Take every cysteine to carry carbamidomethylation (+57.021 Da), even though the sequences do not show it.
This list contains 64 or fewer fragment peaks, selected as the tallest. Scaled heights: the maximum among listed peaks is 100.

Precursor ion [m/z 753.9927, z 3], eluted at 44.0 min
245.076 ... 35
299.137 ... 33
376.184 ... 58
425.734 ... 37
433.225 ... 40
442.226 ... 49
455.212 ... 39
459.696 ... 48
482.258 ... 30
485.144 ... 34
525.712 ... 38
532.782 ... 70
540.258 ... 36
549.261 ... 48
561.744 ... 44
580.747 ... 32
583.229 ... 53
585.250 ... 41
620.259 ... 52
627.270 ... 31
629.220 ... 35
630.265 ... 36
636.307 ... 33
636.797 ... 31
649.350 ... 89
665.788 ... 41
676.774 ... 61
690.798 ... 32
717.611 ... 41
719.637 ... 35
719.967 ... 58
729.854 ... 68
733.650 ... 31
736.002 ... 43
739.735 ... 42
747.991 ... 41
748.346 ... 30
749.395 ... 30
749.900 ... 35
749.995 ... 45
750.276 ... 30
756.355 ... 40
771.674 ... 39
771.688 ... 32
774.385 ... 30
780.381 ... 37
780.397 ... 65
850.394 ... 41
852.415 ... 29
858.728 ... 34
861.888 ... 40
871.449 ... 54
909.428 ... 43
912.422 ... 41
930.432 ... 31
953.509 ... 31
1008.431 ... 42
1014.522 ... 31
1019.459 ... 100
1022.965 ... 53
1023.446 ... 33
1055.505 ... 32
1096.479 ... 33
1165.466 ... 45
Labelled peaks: 649.350 (y6), 780.397 (y7 +M), 909.428 (y8 +E), 455.212 (y8++), 245.076 (b2 +DE), 1165.466 (b11), 583.229 (b11++), 747.991 (precursor-H2O+++)
ID: DESGFKDPSSDWEMSQSSIK
Chance of being right: 90%
PTMs: none
Formula: C95H142N24O38S
Theoretical neutral mass: 2258.9638 Da
Precursor mass error: -3.3 ppm
Bonds covered: 5 of 19
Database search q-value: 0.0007
Protein: Cell division cycle protein 16 homolog (CDC16, Q13042)
Position in protein: 110-129
Organism: Homo sapiens

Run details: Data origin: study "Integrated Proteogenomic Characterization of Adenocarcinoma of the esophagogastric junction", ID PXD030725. Sample from Homo sapiens. Sample conditions: material: esophagogastric junction tissue. Cleavage enzyme: trypsin. MS instrument: autoflex.